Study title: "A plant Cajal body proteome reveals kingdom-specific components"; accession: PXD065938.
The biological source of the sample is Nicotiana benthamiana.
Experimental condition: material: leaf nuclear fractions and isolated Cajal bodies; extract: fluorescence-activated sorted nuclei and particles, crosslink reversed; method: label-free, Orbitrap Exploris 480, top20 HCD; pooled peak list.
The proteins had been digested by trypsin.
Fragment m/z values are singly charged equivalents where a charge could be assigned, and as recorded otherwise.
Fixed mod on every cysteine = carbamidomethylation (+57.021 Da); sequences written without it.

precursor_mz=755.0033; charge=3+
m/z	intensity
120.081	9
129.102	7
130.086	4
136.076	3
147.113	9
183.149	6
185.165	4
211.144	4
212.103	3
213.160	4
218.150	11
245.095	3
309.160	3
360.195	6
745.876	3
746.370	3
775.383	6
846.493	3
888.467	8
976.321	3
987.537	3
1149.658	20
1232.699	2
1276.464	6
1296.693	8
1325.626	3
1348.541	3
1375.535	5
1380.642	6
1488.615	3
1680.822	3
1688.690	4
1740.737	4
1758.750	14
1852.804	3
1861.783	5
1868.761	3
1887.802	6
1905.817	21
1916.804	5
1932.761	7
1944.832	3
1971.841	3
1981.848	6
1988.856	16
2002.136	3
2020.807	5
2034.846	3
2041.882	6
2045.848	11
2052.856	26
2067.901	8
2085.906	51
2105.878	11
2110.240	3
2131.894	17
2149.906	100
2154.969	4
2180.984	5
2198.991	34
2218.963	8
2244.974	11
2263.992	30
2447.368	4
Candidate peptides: {"LPM(ox)FGCTDATQVLAEVEEAK with a calcium ion in place of two protons (+37.947 Da); the site is not settled": "90%"}
Observed mass: 2261.988 Da
Peak labels: immonium F (120.081); y1-H2O (129.102); y1-NH3 (130.086); y1 (147.113); a2 (183.149); internal-VL-CO (185.165); b2 (211.144); internal-VL (213.160); y2 (218.150); internal-PM(ox) (245.095); y7 (775.383); y8 (888.467); b8 (976.321); y9 (987.537); b11 (1276.464); b12 (1375.535); b13 (1488.615); b15 (1688.690); y16-H2O (1740.737); y16 (1758.750); b17-CH4SO (1852.804); y17-H2O (1887.802); y17 (1905.817); b17 (1916.804); b18-CH4SO (1981.848); y18-CH4SO (1988.856); y18-H2O (2034.846); b18 (2045.848); y18 (2052.856); y19-CH4SO (2085.906); y19-H2O (2131.894); y19 (2149.906)